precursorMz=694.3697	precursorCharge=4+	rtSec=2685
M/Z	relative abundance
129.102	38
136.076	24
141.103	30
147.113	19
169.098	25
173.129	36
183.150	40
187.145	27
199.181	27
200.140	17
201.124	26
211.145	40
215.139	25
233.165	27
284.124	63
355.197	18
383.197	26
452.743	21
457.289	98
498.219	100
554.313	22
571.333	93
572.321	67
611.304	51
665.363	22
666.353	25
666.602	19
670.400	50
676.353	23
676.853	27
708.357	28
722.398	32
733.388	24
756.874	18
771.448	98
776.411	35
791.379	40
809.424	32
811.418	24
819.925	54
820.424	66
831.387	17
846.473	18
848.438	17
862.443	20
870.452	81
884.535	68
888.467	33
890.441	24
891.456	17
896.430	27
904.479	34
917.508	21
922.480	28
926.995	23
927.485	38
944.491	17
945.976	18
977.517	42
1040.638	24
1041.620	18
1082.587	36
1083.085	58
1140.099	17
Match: IPADVDPLTITSSLSSDGVLTVNGPRK with a sodium ion in place of a proton (+21.982 Da) (unlocalised)
Estimated confidence: 90%
Taxon: Homo sapiens; Precursor neutral mass: 2773.450 Da
Assignments: 147.11 [y_1] | 457.29 [y_4] | 571.33 [y_5] | 670.40 [y_6] | 771.45 [y_7] | 884.54 [y_8] | 676.35 [y_13++] | 776.41 [y_15++] | 819.93 [y_16++] | 870.45 [y_17++] | 927.00 [y_18++] | 977.52 [y_19++] | 1082.59 [y_21++] | 1140.10 [y_22++] | 211.15 [b_2] | 611.30 [b_6] | 708.36 [b_7] | 129.10 [y_1-H2O] | 811.42 [y_16-NH3++] | 904.48 [b_9-H2O] | 183.15 [a_2] | 141.10 [int. PA-CO] | 169.10 [int. PA] | 173.13 [int. SL-CO] | 187.15 [int. LT-CO] | 201.12 [int. SL] | 215.14 [int. LT] | 284.12 [int. PAD] | 383.20 [int. PADV] | 498.22 [int. PADVD] | 676.85 [y_13++ isotope] | 820.42 [y_16++ isotope] | 1083.09 [y_21++ isotope]

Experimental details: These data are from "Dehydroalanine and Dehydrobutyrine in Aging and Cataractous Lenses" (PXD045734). Source organism: Homo sapiens. Conditions of this sample: material: lens fiber cells; extract: urea-insoluble fraction. Protein digestion was performed with trypsin. The peptide ions were fragmented by HCD; the mass spectrometer was Q Exactive.